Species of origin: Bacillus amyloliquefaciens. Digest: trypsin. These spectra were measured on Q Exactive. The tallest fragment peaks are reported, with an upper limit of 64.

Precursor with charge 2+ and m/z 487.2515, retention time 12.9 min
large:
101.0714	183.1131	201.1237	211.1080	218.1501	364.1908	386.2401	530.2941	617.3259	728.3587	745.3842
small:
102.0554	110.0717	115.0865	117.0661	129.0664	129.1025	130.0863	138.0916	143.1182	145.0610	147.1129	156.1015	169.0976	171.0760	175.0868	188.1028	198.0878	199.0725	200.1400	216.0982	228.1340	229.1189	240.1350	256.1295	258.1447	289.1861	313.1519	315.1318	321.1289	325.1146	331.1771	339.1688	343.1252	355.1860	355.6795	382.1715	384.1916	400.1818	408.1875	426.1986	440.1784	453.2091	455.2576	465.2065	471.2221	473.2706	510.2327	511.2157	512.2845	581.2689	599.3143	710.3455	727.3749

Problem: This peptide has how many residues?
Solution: It has 10 residues.

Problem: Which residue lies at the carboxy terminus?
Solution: K (lysine).

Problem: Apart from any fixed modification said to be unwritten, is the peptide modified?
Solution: No reportable modification.

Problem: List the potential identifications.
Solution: EVQSGSPAAK [99%]

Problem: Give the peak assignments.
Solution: 101.0714 is imm(Q), 102.0554 is a1, 117.0661 is SG-CO internal, 129.1025 is y1-H2O, 130.0863 is y1-NH3, 145.0610 is SG internal, 147.1129 is y1, 169.0976 is PA internal, 188.1028 is QS-CO internal, 198.0878 is QS-H2O internal, 200.1400 is y2-H2O, 201.1237 is a2, 211.1080 is b2-H2O, 216.0982 is QS internal, 218.1501 is y2, 228.1340 is y5-H2O^2+, 229.1189 is b2, 240.1350 is PAA internal, 256.1295 is SPA internal, 289.1861 is y3, 313.1519 is GSPA internal, 339.1688 is b3-H2O, 364.1908 is y8-H2O^2+, 386.2401 is y4, 426.1986 is b4-H2O, 455.2576 is y5-H2O, 473.2706 is y5, 512.2845 is y6-H2O, 530.2941 is y6, 599.3143 is y7-H2O, 617.3259 is y7, 727.3749 is y8-H2O, 728.3587 is y8-NH3, 745.3842 is y8

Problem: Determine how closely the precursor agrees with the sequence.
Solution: Taking 487.2511 as the calculated m/z, the error equals +0.8 ppm.

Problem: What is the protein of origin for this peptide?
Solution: S1C family serine protease (PV946_17635, A0AAP3YGY2), residues 382 to 391 (not unique: other genes encoding it, 1).

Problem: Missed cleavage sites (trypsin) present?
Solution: Missed cleavages: none.

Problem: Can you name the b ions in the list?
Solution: b2.